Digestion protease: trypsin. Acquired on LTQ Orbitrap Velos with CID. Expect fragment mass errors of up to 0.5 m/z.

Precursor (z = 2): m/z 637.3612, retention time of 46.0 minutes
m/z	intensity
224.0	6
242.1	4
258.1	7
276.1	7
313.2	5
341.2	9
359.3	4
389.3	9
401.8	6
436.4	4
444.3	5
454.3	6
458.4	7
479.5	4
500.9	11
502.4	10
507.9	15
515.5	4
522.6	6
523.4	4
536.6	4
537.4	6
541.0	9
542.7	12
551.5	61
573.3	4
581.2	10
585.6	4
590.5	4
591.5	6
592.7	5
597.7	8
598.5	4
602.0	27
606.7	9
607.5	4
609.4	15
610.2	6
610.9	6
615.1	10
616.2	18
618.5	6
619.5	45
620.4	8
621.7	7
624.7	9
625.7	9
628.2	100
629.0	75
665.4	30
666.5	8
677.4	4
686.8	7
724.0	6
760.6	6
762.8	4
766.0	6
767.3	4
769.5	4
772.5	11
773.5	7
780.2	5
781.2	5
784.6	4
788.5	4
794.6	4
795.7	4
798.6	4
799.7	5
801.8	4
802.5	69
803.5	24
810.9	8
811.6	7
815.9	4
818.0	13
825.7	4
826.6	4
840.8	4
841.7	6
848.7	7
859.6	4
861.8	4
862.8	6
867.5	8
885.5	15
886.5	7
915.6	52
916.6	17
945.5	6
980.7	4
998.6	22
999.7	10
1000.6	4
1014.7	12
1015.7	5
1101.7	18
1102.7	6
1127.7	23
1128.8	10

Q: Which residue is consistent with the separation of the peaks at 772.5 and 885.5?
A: The residue matching the gap of 113.0 is leucine or isoleucine (L/I), residue mass 113.1.

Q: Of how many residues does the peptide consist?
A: Peptide length = 11 residues.

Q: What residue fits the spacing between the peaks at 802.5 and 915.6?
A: The residue mass of leucine or isoleucine (L/I) is 113.1, which matches the gap of 113.1.

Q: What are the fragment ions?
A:
276.1	y2 +EK
389.3	y3 +I
502.4	y4 +L
665.4	y5 +Y
802.5	y6 +H
915.6	y7 +L
1014.7	y8 +V
507.9	y8 2+
1101.7	y9 +S
551.5	y9 2+
602.0	y10 2+ +T
359.3	b4
609.4	b6 +LH
772.5	b7 +Y
885.5	b8 +L
998.6	b9 +I
1127.7	b10 +E
242.1	b3-H2O
341.2	b4-H2O
454.3	b5-H2O
867.5	b8-H2O
980.7	b9-H2O
444.3	a5
628.2	precursor-H2O 2+
610.2	b6 13C
666.5	y5 13C
773.5	b7 13C
803.5	y6 13C
886.5	b8 13C
916.6	y7 13C
999.7	b9 13C
1015.7	y8 13C
1102.7	y9 13C
1128.8	b10 13C

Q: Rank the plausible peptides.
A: ATSVLHYLIEK, probability 99%

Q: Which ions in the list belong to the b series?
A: b4, b6, b7, b8, b9 and b10.